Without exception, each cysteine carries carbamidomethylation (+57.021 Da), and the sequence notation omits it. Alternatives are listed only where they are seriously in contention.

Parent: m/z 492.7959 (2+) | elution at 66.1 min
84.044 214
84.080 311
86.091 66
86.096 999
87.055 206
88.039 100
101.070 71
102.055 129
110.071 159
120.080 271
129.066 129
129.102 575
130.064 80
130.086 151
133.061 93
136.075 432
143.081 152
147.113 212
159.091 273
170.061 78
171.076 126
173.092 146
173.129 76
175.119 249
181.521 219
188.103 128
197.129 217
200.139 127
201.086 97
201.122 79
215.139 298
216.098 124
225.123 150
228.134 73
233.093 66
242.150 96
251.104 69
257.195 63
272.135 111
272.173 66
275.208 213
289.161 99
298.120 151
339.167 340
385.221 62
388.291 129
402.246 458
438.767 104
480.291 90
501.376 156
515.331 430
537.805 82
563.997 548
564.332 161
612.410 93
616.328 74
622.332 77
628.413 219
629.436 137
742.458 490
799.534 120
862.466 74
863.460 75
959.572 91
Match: ELNLLLNR (confidence 99%)
Monoisotopic mass: 983.5764 Da | Precursor mass error: +0.9 ppm | Explained intensity: 38% | Bonds covered: 6 of 7 | Taxon: Toxoplasma gondii | Measured neutral mass: 983.577 Da | Residues whose order the peaks leave open: E1-L2
What each peak is:
mz,ion
84.044,immonium E-H2O
86.096,immonium L/I
87.055,immonium N
102.055,a1
175.119,y1
215.139,a2
225.123,b2-H2O
272.135,y2-NH3
289.161,y2
339.167,b3-H2O
385.221,y3-NH3
402.246,y3
515.331,y4
628.413,y5
742.458,y6

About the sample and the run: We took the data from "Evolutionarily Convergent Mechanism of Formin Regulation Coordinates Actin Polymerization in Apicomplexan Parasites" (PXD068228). Taxonomy: Toxoplasma gondii ME49. Recorded for this sample: strain: ME49; extract: in-gel tryptic digest. Digest: trypsin. The data come from Orbitrap Eclipse.